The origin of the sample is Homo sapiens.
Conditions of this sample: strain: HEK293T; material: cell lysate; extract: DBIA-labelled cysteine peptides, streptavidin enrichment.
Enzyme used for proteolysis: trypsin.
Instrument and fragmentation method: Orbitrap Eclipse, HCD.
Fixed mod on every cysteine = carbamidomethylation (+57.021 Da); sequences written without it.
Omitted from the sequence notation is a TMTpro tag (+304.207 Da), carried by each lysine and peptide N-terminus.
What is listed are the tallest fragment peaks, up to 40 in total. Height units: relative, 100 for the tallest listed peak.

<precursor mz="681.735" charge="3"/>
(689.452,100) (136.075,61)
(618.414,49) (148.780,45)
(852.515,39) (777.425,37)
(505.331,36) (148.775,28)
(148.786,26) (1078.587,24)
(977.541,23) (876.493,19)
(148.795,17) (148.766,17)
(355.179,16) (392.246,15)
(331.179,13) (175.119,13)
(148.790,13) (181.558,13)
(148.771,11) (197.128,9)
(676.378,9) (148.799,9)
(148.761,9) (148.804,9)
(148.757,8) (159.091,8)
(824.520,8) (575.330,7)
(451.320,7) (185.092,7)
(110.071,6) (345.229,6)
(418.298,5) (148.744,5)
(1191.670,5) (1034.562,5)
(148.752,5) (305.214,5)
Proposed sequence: SLIAYLTTVTTWTIR
Confidence: 0.99
Mods: only the fixed ones
Formula: C89[13C]7H156N20[15N]2O26
Calculated monoisotopic mass: 2042.1737 Da
Explained intensity: 61%
Cleavages seen: 12 of 14
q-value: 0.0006
Order not shown by the fragments: W12-I14
Ion assignments: 136.08 (imm. Y); 159.09 (imm. W); 175.12 (y(1)); 305.21 (intact tag); 392.25 (b(1)); 505.33 (b(2)); 575.33 (y(4)); 618.41 (b(3)); 676.38 (y(5)); 689.45 (b(4)); 777.43 (y(6)); 824.52 (a(5)); 852.52 (b(5)); 876.49 (y(7)); 977.54 (y(8)); 1078.59 (y(9)); 1191.67 (y(10))